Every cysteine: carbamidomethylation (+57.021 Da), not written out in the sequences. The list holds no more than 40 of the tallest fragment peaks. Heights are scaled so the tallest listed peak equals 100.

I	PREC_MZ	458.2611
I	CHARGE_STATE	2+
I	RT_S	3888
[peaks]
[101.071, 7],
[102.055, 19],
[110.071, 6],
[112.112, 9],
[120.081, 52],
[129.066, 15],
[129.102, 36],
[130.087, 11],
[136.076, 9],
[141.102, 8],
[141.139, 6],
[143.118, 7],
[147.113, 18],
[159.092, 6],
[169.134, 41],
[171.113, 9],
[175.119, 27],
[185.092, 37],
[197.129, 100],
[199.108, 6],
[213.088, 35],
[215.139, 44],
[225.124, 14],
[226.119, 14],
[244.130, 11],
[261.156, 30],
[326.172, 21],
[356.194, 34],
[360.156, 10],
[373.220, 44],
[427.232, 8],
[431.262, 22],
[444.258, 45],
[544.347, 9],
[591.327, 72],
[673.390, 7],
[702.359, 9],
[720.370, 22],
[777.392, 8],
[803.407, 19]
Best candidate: EIELGLNK
Confidence in the match: 0.99
Molecular formula: C40H70N10O14
Matched intensity: 24%
Backbone bonds with an ion: 5 of 7
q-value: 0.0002
From protein: Disulfide isomerase (HMPREF0397_0026, D5R9Z1)
Protein positions: 542-549
Observed mass: 914.508 Da
Stretches of unproven order: E1-I2, G5-L6
Ion assignments: {"a1": 102.055, "y1-H2O": 129.102, "y1-NH3": 130.087, "y1": 147.113, "a2": 215.139, "b2-H2O": 225.124, "y2-NH3": 244.130, "y2": 261.156, "y4": 431.262, "y5": 544.347, "y6": 673.390}

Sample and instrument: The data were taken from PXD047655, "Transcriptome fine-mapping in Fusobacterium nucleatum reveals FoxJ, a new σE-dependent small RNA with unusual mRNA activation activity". The sample analysed here came from Fusobacterium nucleatum subsp. nucleatum ATCC 23726. Sample conditions: strain: ATCC 23726; material: cells; genome: NZ_CP028109.1. The protein sample was treated with trypsin for digestion. Fragmentation was carried out by HCD, with Orbitrap Fusion as the instrument.